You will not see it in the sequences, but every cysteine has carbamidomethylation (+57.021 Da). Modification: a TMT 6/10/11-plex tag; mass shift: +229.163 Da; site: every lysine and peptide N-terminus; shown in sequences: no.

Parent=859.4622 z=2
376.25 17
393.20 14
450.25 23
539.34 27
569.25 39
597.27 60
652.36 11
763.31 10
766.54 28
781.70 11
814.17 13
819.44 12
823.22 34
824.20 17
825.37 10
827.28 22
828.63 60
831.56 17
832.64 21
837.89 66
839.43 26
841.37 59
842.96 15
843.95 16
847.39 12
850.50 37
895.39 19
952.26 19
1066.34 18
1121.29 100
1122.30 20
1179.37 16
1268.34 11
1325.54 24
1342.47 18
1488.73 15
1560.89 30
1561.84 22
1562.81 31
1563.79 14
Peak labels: [(376.25, "y1+ +K"), (539.34, "y2+ +Y"), (652.36, "y3+ +I"), (766.54, "y4+ +N"), (895.39, "y5+ +E"), (1121.29, "y7+ +PE"), (1268.34, "y8+ +F"), (1325.54, "y9+ +G"), (393.20, "b1+ +Y"), (450.25, "b2+ +G"), (597.27, "b3+ +F"), (823.22, "b5+ +PE"), (952.26, "b6+ +E"), (1066.34, "b7+ +N"), (1179.37, "b8+ +I"), (1342.47, "b9+ +Y"), (569.25, "a3+"), (850.50, "precursor-H2O++"), (824.20, "b5+ iso1"), (1122.30, "y7+ iso1")]
Proposed sequence: YGFPEENIYK [secure]
PTMs: only the fixed ones
Molecular formula: C76[13C]8H122N14[15N]2O22
Mass error: -1.8 ppm
Bonds covered: 8 of 9
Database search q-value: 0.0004
From protein: Grainyhead-like protein 3 homolog (GRHL3, Q8TE85)
Position in protein: 548-557
Organism: Homo sapiens
Order taken from the database: P4-E5

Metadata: The sample under study is from Homo sapiens. Sample conditions: run type: fraction series; material: hiPSC-derived pancreatic endocrine cells and adult pancreatic islets (mixed in TMT pool); extract: basic pH reversed-phase peptide fraction. Proteins were cut into peptides with trypsin. Recorded with CID fragmentation (instrument: Orbitrap Fusion). Low-resolution MS/MS; allow 0.5 m/z on fragment masses.